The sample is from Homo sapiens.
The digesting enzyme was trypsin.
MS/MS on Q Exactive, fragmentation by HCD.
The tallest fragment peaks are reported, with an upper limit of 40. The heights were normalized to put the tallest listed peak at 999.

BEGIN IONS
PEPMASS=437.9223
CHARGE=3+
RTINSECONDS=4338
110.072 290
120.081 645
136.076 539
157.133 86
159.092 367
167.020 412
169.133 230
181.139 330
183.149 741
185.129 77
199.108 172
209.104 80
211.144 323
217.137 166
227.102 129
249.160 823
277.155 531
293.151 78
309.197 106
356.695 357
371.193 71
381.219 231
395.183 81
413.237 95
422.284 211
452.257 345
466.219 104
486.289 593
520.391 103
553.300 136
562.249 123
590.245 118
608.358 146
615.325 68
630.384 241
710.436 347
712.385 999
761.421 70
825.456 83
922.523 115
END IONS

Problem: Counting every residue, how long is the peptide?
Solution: Residues: 11.

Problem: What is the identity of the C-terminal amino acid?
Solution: R, arginine.

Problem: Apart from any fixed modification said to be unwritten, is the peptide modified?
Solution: Yes. On the peptide: a heavy SILAC label on R11.

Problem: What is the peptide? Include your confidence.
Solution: IYIPLPEPHAR(+6.02) (99%)

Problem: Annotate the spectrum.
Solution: y1 (181.139), y4 (486.289), y5 (615.325), y6 (712.385), y6(2+) (356.695), y7(2+) (413.237), y8 (922.523), b2 (277.155), a2 (249.160), IP-CO internal (183.149), PE-CO internal (199.108), HA internal (209.104), IP internal (211.144), PE internal (227.102), H immonium (110.072), Y immonium (136.076)

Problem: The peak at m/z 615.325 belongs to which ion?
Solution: Identity of m/z 615.325: y5 - the last 5 residues (EPHAR), charge 1+.

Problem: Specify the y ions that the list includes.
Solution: y1, y4, y5, y6, y7 and y8.

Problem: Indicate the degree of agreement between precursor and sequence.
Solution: Error +0.6 ppm vs. calculated m/z 437.9220.